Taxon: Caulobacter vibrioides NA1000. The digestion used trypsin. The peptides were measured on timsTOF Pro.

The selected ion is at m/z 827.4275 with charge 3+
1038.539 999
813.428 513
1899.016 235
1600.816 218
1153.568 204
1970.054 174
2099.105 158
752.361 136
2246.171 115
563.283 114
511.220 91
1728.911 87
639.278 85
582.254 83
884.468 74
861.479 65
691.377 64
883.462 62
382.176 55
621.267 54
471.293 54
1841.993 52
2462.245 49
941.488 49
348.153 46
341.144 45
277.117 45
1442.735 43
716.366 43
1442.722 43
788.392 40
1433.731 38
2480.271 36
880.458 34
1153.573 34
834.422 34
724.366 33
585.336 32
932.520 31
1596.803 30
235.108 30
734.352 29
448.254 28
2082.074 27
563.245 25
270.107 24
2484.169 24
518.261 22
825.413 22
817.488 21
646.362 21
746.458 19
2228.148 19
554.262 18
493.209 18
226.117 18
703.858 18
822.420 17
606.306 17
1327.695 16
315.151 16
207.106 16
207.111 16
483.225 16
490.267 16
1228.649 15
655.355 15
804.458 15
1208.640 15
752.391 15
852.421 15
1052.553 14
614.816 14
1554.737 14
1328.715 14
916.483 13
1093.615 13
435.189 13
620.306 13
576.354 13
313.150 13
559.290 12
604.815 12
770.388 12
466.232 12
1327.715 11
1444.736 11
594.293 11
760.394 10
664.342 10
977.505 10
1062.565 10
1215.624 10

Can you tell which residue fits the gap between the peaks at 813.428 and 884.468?
The two peaks differ by 71.040; this matches alanine (A), residue mass 71.037.

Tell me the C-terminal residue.
Lysine, symbol K.

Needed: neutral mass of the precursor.
A neutral mass of 2479.261 Da follows from (m/z − 1.00728) × 3.

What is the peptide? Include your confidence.
SFFEAGIKPPPGVDPGAPMNPNLK (confidence 0.99)

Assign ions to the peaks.
a2 207.111
PGA internal 226.117
b2 235.108
DPG internal 270.107
FE internal 277.117
DPGA internal 341.144
FEA internal 348.153
b3 382.176
PPPGV internal 448.254
PPGVD internal 466.232
y4 471.293
a4 483.225
b4-H2O 493.209
b4 511.220
a5 554.262
PPPGVD internal 563.283
b5 582.254
y5 585.336
b12-NH3++ 606.306
b12++ 614.816
b6-H2O 621.267
b6 639.278
b13-H2O++ 655.355
y14++ 703.858
a7 724.366
b7-H2O 734.352
b7 752.361
y15++ 752.391
b15++ 770.388
y7 813.428
b17-H2O++ 825.413
b17++ 834.422
b8 880.458
y8 884.468
y9 941.488
b9 977.505
y10 1038.539
y11 1153.568
b13 1327.695
b14 1442.735
b16 1596.803
y16 1600.816
y17 1728.911
y18 1841.993
y19 1899.016
y20 1970.054
y21-NH3 2082.074
y21 2099.105
y22-H2O 2228.148
y22 2246.171
precursor 2480.271

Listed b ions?
b2, b3, b4, b5, b6, b7, b8, b9, b12, b13, b14, b15, b16 and b17.

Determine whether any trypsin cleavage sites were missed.
Count: 0.